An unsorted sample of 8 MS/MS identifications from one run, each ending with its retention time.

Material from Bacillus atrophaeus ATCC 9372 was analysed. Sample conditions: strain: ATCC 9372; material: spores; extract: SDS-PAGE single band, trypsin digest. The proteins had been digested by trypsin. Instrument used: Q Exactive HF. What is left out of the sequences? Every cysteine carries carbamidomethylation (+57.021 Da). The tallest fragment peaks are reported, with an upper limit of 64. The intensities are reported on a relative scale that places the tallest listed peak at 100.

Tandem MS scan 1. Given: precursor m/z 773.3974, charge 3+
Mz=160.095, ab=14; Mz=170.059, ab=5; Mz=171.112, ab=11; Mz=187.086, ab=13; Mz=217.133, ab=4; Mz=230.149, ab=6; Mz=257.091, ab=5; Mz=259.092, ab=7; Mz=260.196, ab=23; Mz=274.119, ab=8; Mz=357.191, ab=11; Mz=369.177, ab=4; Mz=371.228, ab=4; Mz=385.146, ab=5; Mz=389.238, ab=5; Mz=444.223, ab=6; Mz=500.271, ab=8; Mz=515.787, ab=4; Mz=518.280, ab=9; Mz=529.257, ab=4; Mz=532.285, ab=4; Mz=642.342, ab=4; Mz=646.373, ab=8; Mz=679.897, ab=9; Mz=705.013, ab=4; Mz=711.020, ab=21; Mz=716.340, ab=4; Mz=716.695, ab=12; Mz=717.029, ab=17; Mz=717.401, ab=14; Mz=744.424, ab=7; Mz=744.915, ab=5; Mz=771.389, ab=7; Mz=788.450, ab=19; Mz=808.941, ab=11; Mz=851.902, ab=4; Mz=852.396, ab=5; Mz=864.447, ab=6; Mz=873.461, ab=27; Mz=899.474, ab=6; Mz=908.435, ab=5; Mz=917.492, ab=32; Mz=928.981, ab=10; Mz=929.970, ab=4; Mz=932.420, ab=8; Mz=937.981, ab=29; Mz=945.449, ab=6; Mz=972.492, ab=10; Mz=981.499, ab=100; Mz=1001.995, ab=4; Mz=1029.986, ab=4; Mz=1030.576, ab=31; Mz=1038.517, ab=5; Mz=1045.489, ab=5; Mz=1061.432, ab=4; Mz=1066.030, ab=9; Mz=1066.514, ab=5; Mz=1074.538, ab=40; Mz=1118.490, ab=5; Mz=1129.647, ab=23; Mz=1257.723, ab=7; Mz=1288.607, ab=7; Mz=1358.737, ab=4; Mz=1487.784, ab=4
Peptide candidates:
1) GLWSEEEETKVIEAAKEEIK - firm
Marked peaks: 260.196: y2, 389.238: y3, 518.280: y4, 646.373: y5, 788.450: y7, 917.492: y8, 1030.576: y9, 515.787: y9++, 1129.647: y10, 679.897: y12++, 744.424: y13++, 808.941: y14++, 873.461: y15++, 937.981: y16++, 981.499: y17++, 1074.538: y18++, 716.695: y18+++, 171.112: b2, 357.191: b3, 444.223: b4, 1061.432: b9, 1288.607: b11, 1029.986: b18++, 371.228: y3-H2O, 500.271: y4-H2O, 899.474: y8-H2O, 864.447: y15-H2O++, 928.981: y16-H2O++, 972.492: y17-H2O++, 1066.030: y18-NH3++, 230.149: TK internal, 259.092: EE internal, 274.119: WS internal, 717.029: y18+++ M+1
tR = 104.4 min

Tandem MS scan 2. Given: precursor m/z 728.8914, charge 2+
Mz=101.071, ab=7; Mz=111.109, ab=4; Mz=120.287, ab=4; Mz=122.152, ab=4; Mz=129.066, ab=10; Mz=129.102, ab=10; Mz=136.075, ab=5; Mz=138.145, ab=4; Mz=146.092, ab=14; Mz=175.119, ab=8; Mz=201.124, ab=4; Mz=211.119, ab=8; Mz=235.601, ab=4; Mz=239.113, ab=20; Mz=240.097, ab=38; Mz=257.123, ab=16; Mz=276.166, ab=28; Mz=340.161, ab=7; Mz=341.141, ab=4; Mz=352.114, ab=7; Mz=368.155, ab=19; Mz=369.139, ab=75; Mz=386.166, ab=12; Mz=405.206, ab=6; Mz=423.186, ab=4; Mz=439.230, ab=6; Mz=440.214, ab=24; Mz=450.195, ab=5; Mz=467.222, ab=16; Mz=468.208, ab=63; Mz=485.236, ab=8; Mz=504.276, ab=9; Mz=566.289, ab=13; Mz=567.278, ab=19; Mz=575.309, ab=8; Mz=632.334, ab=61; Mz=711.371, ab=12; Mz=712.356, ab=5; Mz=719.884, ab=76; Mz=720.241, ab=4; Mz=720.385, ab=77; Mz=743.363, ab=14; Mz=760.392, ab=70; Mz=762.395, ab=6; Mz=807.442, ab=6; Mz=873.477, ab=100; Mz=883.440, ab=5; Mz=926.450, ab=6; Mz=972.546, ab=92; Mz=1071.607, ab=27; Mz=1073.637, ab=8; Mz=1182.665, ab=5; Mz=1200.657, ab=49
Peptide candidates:
1) QQEVVIQGAVETR - firm
Marked peaks: 175.119: y1, 276.166: y2, 405.206: y3, 504.276: y4, 575.309: y5, 632.334: y6, 760.392: y7, 873.477: y8, 972.546: y9, 1071.607: y10, 1200.657: y11, 257.123: b2, 386.166: b3, 485.236: b4, 743.363: y7-NH3, 239.113: b2-H2O, 240.097: b2-NH3, 368.155: b3-H2O, 369.139: b3-NH3, 467.222: b4-H2O, 468.208: b4-NH3, 566.289: b5-H2O, 567.278: b5-NH3, 807.442: b7-H2O, 101.071: a1, 719.884: precursor-H2O++, 129.066: GA internal, 720.385: precursor-H2O++ M+1
tR = 58.0 min

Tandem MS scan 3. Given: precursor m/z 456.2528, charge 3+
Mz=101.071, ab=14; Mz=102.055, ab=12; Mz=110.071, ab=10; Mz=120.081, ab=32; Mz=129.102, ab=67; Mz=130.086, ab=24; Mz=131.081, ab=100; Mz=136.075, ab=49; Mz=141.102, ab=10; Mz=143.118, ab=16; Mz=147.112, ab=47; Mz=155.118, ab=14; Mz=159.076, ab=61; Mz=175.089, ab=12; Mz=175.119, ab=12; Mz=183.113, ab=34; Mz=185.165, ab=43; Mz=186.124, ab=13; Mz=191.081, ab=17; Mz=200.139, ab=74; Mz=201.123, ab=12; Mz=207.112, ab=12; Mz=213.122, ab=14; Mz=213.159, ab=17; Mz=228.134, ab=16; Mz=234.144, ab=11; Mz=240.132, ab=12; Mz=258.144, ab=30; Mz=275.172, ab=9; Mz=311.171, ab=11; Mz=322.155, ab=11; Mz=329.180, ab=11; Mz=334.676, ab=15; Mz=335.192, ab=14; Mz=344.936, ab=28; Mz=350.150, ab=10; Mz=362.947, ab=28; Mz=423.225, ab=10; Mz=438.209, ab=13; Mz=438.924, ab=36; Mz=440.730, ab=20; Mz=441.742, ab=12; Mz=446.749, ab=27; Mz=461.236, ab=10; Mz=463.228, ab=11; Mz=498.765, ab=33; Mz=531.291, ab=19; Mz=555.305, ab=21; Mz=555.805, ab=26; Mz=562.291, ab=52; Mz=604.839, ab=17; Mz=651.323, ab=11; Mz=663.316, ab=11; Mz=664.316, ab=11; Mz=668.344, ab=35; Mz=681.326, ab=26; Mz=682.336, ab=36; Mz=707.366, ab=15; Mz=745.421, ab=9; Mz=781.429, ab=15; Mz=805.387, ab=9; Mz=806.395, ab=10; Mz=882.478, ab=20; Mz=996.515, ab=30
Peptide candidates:
1) SAVINTLHNAAQK - firm
Marked peaks: 147.112: y1, 275.172: y2, 531.291: y5, 668.344: y6, 334.676: y6++, 781.429: y7, 882.478: y8, 441.742: y8++, 996.515: y9, 498.765: y9++, 555.305: y10++, 604.839: y11++, 159.076: b2, 258.144: b3, 129.102: y1-H2O, 130.086: y1-NH3, 329.180: y3-NH3, 651.323: y6-NH3, 240.132: b3-H2O, 131.081: a2, 101.071: Imm-Q, 110.071: Imm-H, 555.805: y10++ M+1
tR = 39.0 min

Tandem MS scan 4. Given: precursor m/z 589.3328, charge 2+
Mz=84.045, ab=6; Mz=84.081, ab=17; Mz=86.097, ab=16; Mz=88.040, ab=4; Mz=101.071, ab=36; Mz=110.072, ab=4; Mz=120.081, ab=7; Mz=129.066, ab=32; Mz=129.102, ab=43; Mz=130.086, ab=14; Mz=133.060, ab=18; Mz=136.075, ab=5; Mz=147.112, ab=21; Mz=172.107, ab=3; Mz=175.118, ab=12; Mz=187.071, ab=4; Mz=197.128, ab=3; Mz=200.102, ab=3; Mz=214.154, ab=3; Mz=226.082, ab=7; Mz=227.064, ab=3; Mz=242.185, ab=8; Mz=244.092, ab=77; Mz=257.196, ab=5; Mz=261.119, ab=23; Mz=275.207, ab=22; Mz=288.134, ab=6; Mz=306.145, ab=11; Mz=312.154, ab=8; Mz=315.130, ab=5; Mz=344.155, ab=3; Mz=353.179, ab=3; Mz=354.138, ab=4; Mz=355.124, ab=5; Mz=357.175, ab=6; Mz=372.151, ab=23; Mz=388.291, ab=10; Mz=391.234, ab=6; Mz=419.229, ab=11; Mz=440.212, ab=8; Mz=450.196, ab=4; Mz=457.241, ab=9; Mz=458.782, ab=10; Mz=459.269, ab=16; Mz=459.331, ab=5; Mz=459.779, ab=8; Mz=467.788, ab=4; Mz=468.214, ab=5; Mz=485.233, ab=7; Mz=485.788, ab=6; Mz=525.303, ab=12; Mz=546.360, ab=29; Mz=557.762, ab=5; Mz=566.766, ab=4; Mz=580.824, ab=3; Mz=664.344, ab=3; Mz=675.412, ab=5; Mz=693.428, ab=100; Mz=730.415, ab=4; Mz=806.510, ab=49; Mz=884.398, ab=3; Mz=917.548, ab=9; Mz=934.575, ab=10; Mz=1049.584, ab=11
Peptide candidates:
1) GADQIFSALKK - firm
Marked peaks: 147.112: y1, 275.207: y2, 388.291: y3, 459.331: y4, 546.360: y5, 693.428: y6, 806.510: y7, 934.575: y8, 467.788: y8++, 525.303: y9++, 129.066: b2, 244.092: b3, 372.151: b4, 485.233: b5, 129.102: y1-H2O, 130.086: y1-NH3, 257.196: y2-H2O, 675.412: y6-H2O, 917.548: y8-NH3, 458.782: y8-H2O++, 226.082: b3-H2O, 354.138: b4-H2O, 355.124: b4-NH3, 101.071: a2, 344.155: a4, 457.241: a5, 580.824: precursor-NH3++, 187.071: AD internal, 242.185: LK internal, 288.134: FSA-H2O internal, 306.145: FSA internal, 315.130: ADQ internal, 357.175: DQI internal, 419.229: IFSA internal, 84.045: Imm-Q-NH3, 84.081: Imm-K-NH3, 86.097: Imm-L/I, 88.040: Imm-D, 120.081: Imm-F
tR = 70.8 min

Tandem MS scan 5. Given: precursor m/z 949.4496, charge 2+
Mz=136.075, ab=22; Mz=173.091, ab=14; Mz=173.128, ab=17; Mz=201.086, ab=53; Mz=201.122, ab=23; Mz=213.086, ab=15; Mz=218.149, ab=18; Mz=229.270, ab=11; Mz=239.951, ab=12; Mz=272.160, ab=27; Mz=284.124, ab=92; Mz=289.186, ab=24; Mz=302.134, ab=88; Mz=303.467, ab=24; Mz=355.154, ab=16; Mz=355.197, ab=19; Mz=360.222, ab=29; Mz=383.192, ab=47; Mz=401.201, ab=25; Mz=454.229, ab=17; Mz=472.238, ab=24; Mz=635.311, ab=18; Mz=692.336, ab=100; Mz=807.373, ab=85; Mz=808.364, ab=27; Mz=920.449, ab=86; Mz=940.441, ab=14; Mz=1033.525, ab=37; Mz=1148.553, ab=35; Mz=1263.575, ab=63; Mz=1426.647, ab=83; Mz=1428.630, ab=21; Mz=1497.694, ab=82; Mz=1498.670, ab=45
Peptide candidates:
1) AETVAYDDLLDGGSMAAAK - firm
Marked peaks: 218.149: y2, 289.186: y3, 360.222: y4, 692.336: y8, 920.449: y10, 1033.525: y11, 1148.553: y12, 1426.647: y14, 1497.694: y15, 201.086: b2, 302.134: b3, 401.201: b4, 472.238: b5, 1263.575: b12, 201.122: y2-NH3, 272.160: y3-NH3, 284.124: b3-H2O, 383.192: b4-H2O, 454.229: b5-H2O, 173.091: a2, 940.441: precursor-H2O++, 136.075: Imm-Y
tR = 99.8 min

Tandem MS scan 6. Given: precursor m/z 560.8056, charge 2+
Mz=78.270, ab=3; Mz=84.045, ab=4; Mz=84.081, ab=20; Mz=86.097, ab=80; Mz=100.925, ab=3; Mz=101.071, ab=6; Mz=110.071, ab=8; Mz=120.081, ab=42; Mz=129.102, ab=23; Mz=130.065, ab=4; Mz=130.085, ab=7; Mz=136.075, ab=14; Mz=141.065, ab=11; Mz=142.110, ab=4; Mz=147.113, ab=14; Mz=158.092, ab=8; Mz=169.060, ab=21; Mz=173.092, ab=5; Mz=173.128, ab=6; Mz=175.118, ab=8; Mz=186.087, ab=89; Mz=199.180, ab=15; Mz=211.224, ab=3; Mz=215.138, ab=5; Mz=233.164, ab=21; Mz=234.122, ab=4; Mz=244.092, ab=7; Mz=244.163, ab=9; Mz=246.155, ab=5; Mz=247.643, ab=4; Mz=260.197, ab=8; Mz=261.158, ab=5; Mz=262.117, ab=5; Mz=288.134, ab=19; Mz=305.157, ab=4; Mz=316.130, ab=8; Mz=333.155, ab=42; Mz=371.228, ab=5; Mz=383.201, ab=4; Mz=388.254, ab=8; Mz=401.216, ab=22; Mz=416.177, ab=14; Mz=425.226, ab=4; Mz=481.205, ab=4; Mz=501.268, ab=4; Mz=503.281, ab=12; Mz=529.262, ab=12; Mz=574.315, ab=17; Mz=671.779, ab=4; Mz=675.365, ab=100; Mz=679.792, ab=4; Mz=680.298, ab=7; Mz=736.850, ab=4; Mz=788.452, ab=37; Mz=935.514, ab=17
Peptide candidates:
1) ANFITADQIK - firm
Marked peaks: 147.113: y1, 260.197: y2, 388.254: y3, 503.281: y4, 574.315: y5, 675.365: y6, 788.452: y7, 935.514: y8, 186.087: b2, 333.155: b3, 129.102: y1-H2O, 130.085: y1-NH3, 371.228: y3-NH3, 169.060: b2-NH3, 316.130: b3-NH3, 158.092: a2, 305.157: a3, 173.092: TA internal, 215.138: IT internal, 233.164: FI-CO internal, 234.122: NF-CO internal, 244.092: DQ internal, 261.158: FI internal, 262.117: NF internal, 416.177: TADQ internal, 84.045: Imm-Q-NH3, 84.081: Imm-K-NH3, 86.097: Imm-L/I, 101.071: Imm-Q, 120.081: Imm-F
tR = 67.2 min

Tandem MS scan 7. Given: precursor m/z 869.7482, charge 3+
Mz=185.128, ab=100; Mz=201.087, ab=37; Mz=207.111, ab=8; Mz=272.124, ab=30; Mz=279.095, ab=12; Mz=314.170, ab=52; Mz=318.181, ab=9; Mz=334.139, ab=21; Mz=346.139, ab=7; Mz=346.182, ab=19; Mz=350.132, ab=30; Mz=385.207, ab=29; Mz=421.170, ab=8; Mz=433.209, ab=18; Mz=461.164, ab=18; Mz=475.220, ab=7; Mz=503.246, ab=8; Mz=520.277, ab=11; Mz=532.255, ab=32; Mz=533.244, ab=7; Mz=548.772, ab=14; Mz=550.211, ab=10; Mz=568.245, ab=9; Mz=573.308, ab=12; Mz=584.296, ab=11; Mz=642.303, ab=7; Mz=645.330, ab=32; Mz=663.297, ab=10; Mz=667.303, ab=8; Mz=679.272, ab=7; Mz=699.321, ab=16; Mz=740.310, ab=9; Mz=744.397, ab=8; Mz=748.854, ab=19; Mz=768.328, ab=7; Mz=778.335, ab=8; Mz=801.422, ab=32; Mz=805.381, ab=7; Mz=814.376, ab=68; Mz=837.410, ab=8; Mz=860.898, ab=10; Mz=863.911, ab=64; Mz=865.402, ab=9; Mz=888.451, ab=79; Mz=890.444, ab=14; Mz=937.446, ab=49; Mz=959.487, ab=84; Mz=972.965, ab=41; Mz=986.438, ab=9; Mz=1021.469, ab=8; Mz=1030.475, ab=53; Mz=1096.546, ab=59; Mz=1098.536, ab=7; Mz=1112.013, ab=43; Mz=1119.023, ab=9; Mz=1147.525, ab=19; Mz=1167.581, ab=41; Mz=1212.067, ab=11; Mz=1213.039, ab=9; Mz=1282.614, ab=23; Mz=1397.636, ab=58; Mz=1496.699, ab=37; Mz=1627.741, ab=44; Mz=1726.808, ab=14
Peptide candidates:
1) LAEAYDAFVMVDDAHASGVLGENGR - good
Marked peaks: 346.182: y3, 475.220: y4, 645.330: y6, 744.397: y7, 801.422: y8, 888.451: y9, 959.487: y10, 1096.546: y11, 548.772: y11++, 1167.581: y12, 584.296: y12++, 1282.614: y13, 1397.636: y14, 699.321: y14++, 1496.699: y15, 748.854: y15++, 1627.741: y16, 814.376: y16++, 1726.808: y17, 863.911: y17++, 937.446: y18++, 972.965: y19++, 1030.475: y20++, 1112.013: y21++, 1147.525: y22++, 185.128: b2, 314.170: b3, 385.207: b4, 663.297: b6, 1021.469: y20-H2O++, 201.087: AE internal, 272.124: AEA internal, 279.095: YD internal, 318.181: AFV internal, 334.139: DAF internal, 346.139: MVD internal, 350.132: AYD internal, 421.170: AYDA internal, 433.209: DAFV internal
tR = 108.3 min

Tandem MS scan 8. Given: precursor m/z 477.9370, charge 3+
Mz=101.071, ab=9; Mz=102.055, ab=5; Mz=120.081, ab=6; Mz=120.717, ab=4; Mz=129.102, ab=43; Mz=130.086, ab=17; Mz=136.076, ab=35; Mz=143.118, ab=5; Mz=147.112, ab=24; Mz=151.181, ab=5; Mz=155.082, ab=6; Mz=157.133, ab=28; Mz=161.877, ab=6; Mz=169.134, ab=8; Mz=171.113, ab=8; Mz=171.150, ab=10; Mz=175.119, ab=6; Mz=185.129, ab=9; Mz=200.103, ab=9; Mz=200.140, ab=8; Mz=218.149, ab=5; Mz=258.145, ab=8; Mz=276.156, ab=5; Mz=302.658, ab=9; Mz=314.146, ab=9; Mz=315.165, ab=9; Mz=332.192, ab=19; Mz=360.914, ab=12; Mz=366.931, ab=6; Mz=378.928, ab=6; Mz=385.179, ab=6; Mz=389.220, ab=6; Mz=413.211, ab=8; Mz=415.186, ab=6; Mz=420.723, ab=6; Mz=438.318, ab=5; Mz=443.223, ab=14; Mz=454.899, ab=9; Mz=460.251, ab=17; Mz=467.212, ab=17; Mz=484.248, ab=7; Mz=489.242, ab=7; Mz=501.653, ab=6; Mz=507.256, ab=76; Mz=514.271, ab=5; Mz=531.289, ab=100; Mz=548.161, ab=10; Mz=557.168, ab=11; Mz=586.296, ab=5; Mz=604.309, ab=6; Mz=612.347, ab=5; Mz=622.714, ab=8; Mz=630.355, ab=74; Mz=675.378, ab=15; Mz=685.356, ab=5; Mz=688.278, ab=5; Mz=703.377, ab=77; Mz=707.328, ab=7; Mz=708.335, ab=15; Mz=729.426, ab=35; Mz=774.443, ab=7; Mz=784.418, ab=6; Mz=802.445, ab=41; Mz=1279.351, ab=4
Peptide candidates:
1) KSAYGPVVVAQNAK - firm
Marked peaks: 147.112: y1, 218.149: y2, 332.192: y3, 460.251: y4, 531.289: y5, 630.355: y6, 729.426: y7, 507.256: b5, 604.309: b6, 302.658: b6++, 703.377: b7, 802.445: b8, 129.102: y1-H2O, 130.086: y1-NH3, 200.140: y2-H2O, 315.165: y3-NH3, 443.223: y4-NH3, 489.242: b5-H2O, 586.296: b6-H2O, 675.378: a7, 143.118: VA-CO internal, 155.082: GP internal, 171.113: VA internal, 200.103: AQ internal, 314.146: AQN internal, 413.211: VAQN internal, 101.071: Imm-Q, 136.076: Imm-Y
tR = 38.8 min